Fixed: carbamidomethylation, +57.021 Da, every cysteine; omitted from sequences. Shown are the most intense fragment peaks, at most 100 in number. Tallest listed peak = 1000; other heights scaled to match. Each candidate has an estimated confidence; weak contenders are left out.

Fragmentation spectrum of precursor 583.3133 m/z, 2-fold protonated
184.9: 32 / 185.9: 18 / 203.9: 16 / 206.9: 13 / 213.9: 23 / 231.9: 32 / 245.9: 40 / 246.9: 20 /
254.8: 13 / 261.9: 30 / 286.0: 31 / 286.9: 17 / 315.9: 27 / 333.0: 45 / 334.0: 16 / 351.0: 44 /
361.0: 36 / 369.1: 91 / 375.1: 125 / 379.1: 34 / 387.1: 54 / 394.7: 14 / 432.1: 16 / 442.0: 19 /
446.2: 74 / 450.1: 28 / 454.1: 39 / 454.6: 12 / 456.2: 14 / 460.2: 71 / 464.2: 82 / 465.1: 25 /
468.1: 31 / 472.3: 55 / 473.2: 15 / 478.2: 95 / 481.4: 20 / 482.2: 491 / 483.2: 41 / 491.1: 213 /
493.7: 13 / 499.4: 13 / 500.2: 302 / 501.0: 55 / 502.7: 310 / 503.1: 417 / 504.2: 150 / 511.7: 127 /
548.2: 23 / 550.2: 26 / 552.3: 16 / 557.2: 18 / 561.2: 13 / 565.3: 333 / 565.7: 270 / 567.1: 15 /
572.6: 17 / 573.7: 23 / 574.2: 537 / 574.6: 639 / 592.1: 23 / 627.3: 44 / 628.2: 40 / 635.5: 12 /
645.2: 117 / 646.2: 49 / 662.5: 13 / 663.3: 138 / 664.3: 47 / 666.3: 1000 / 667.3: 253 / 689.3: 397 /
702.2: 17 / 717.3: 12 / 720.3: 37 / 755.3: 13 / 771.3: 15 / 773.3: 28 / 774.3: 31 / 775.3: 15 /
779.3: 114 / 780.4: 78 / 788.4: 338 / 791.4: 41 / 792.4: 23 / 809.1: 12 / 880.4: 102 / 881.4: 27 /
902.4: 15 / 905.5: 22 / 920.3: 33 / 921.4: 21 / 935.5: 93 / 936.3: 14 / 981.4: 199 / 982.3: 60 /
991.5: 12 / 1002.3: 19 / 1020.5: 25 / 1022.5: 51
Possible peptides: {"AITTIYGAEAR": "firm"}
Mods: none | Chemical formula: C51H84N14O17 | Theoretical neutral mass: 1164.6139 Da | Precursor error: -1.6 ppm | Backbone bonds with an ion: 8 of 10 | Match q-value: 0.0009 | Neutral mass: 1164.612 Da | Specificity: one end was not made by the enzyme | Stretches of unproven order: A1-I2, A10-R11
Explained peaks: 369.1: b4-H2O+ | 375.1: y3+ | 387.1: b4+ | 446.2: y4+ | 472.3: a5+ | 482.2: b5-H2O+ or y9-H2O++ | 491.1: y9++ | 500.2: b5+ | 501.0: b5+ 13C | 503.1: y5+ | 504.2: y5+ 13C | 574.6: p-H2O++ | 645.2: b6-H2O+ | 646.2: b6-H2O+ 13C | 663.3: b6+ | 664.3: b6+ 13C | 666.3: y6+ | 667.3: y6+ 13C | 720.3: b7+ | 773.3: b8-H2O+ | 779.3: y7+ | 791.4: b8+ | 792.4: b8+ 13C | 880.4: y8+ | 881.4: y8+ 13C | 920.3: b9+ | 921.4: b9+ 13C | 981.4: y9+ | 982.3: y9+ 13C

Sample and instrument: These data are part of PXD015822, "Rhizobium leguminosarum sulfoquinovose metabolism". Organism(s): Rhizobium cf. leguminosarum. The sample: material: whole cell lysate; treatment: sulfoquinovose. The digestion used trypsin. The mass spectrometer used was LTQ Orbitrap Elite, with CID as the fragmentation method. Expect fragment mass errors of up to 0.5 m/z.